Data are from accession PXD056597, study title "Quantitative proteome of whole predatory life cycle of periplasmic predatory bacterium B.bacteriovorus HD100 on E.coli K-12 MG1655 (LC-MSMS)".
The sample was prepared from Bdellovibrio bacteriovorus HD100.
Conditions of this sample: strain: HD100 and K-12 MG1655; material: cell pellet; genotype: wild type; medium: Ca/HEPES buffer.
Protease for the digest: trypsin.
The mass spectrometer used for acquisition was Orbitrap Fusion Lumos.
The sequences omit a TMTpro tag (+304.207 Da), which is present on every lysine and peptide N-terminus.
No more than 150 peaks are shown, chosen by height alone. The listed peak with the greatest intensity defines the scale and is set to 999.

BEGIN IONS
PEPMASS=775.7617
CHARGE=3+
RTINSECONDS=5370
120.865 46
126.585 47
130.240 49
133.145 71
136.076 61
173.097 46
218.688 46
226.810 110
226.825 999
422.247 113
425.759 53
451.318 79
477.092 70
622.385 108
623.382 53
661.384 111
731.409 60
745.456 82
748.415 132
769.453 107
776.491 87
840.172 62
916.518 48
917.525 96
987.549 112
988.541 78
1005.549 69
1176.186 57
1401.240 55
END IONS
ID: EAGVSIGSLYQFFGNK, 90%
Chemical formula: C95[13C]14H167N21[15N]4O30
Matched intensity: 29%
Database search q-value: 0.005
Organism: Bdellovibrio bacteriovorus
Measured neutral mass: 2324.263 Da
Residues whose order the peaks leave open: E1-V4, I6-S8, L9-Q11, G14-N15
Interpreted peaks:
reporter ion: 133.145
immonium Y: 136.076
y1: 451.318
y3: 622.385
b4: 661.384
b5: 748.415
y4: 769.453
y5: 916.518
b8-H2O: 987.549
b8: 1005.549